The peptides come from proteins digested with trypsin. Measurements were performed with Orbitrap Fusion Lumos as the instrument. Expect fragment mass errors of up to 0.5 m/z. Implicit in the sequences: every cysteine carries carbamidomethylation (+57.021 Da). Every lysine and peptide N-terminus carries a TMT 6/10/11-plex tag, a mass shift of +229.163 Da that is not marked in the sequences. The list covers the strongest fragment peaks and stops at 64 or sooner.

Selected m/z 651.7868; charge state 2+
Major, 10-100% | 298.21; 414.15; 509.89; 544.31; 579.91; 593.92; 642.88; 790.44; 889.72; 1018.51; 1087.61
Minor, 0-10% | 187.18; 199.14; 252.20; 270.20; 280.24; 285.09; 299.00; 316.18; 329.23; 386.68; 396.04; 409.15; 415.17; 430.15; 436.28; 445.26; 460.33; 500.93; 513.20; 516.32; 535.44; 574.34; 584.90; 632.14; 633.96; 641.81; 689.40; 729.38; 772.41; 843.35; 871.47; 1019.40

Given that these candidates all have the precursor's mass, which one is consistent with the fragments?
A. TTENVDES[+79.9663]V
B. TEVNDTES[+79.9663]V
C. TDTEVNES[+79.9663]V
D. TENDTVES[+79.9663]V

D, which is TENDTVES[+79.9663]V.

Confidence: 0.99
Fragment matches: y2 = 285.09; y3 = 414.15; y4 = 513.20; b2 = 460.33; b3 = 574.34; b4 = 689.40; b5 = 790.44; b7 = 1018.51; y2-H3PO4 = 187.18; y3-H3PO4 = 316.18; y3-H2O = 396.04; y5-H3PO4 = 516.32; b5-H2O = 772.41; b6-H2O = 871.47; b8-H3PO4 = 1087.61; b8-H3PO4 2+ = 544.31; parent-H2O 2+ = 642.88; b7 isotope = 1019.40